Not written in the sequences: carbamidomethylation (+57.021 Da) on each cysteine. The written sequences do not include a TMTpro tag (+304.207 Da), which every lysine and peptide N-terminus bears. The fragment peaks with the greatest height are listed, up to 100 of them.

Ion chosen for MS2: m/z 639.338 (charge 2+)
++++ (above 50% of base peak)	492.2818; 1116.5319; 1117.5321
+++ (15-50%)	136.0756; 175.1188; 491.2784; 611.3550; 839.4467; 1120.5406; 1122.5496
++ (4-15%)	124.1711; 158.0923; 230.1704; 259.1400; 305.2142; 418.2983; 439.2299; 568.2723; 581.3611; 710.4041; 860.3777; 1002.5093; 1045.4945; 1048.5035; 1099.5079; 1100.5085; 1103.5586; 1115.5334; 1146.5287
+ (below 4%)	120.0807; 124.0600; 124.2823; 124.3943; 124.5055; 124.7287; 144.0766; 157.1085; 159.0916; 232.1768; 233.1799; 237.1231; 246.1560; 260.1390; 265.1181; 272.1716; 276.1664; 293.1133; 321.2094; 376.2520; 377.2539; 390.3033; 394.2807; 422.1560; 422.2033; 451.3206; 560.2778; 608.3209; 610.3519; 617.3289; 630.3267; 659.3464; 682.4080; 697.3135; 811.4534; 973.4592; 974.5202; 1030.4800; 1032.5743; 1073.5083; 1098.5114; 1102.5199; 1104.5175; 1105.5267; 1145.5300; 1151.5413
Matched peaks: 175.1188 [y1 +R] | 276.1664 [y2 +T] | 439.2299 [y3 +Y] | 568.2723 [y4 +E] | 697.3135 [y5 +E] | 860.3777 [y6 +Y] | 418.2983 [b1 +L] | 581.3611 [b2 +Y] | 710.4041 [b3 +E] | 839.4467 [b4 +E] | 1002.5093 [b5 +Y] | 1103.5586 [b6 +T] | 157.1085 [y1-H2O] | 158.0923 [y1-NH3] | 259.1400 [y2-NH3] | 422.2033 [y3-NH3] | 390.3033 [a1] | 682.4080 [a3] | 811.4534 [a4] | 974.5202 [a5] | 630.3267 [precursor-H2O++] | 422.1560 [int YEE] | 136.0756 [Y immonium] | 305.2142 [tag ion]
Top candidate: LYEEYTR (confidence 99%)
Mods: only the fixed ones; Chemical formula: C52[13C]7H89N11[15N]2O18; Theoretical neutral mass: 1276.6624 Da; Matched intensity: 29%; Cleavages seen: 6 of 6; Residues the ladder does not order: none

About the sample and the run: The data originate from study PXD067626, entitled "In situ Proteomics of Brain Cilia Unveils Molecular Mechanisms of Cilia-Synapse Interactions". Origin (species): Mus musculus. Sample details: extract: streptavidin-enriched biotinylated proteins; fraction: fraction 3. Protease: trypsin. Tandem mass spectra were obtained by HCD.